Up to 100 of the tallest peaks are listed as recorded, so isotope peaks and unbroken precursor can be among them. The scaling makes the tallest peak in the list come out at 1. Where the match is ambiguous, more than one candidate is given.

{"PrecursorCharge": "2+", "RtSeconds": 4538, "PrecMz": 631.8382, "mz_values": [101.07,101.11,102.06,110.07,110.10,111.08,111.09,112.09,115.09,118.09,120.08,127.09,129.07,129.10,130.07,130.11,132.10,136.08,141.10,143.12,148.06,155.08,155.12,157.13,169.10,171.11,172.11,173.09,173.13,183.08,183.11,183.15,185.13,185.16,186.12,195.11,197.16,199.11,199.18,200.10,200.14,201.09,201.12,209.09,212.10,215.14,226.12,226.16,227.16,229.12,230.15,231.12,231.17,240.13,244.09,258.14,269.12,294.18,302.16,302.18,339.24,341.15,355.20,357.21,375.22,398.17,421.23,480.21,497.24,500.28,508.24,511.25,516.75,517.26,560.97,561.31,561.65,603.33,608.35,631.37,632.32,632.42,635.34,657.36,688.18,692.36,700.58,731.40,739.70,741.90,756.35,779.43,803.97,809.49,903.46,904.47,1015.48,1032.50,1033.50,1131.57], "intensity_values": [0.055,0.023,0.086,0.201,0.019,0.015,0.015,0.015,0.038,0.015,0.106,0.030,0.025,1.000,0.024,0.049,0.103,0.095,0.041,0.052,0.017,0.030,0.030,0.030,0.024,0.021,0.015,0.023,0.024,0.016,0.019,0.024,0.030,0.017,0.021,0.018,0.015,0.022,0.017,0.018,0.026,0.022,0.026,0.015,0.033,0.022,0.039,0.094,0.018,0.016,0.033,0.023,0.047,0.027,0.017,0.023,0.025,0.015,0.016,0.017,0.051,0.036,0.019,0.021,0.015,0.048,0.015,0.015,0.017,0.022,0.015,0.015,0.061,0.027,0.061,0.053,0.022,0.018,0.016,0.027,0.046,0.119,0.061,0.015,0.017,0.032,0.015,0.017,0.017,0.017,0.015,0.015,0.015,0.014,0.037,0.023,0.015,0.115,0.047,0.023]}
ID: KETYLGPNEVL
Match confidence: 0.99
PTMs: none; Theoretical neutral mass: 1261.6554 Da; Explained intensity: 21%; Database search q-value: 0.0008; Precursor neutral mass: 1261.662 Da; Order not shown by the fragments: K1-E2, T3-L5, P7-N8
Peak annotations:
1032.50	b(9)
132.10	y(1)
136.08	imm Y
102.06	imm E
635.34	b(5)
516.75	b(9)(2+)
231.17	y(2)
1033.50	b(9) isotope
903.46	b(8)
230.15	a(2)
692.36	b(6)
240.13	b(2)-18
517.26	b(9)(2+) isotope
1131.57	b(10)
904.47	b(8) isotope
258.14	b(2)
101.11	a(1)
508.24	b(9)-17(2+)
1015.48	b(9)-17

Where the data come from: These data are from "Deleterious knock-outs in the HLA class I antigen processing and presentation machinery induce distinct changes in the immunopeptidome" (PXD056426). Sample organism: Homo sapiens. Sample conditions: strain: HAP1; material: cultured cells; extract: HLA class I immunopeptides (W6/32 immunoprecipitation). Proteolytic digestion was not part of the sample preparation. MS instrument: Q Exactive HF | fragmentation: HCD.